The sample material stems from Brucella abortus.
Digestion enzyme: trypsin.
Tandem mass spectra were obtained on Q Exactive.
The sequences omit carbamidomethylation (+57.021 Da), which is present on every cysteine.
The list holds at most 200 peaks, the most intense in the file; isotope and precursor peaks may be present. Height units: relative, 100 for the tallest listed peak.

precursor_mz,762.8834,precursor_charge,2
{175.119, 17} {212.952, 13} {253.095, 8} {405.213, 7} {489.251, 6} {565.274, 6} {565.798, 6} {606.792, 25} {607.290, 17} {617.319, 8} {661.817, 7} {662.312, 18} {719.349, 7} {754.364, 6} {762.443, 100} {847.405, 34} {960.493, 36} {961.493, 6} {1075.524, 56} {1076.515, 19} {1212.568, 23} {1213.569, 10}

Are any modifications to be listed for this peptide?
No modification to report.

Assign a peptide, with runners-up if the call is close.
{"LAQHDITEQQWR": "99%"}

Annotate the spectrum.
y1 = 175.12 | y3 = 489.25 | y4 = 617.32 | y6 = 847.41 | y7 = 960.49 | y8 = 1075.52 | y9 = 1212.57 | y9(2+) = 606.79 | b5 = 565.27 | y10-H2O(2+) = 661.82 | y10-NH3(2+) = 662.31 | precursor-NH3(2+) = 754.36 | int(HD) = 253.10 | y9(2+) M+1 = 607.29 | y7 M+1 = 961.49 | y9 M+1 = 1213.57

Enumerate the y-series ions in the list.
y1, y3, y4, y6, y7, y8 and y9.

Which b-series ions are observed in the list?
b5.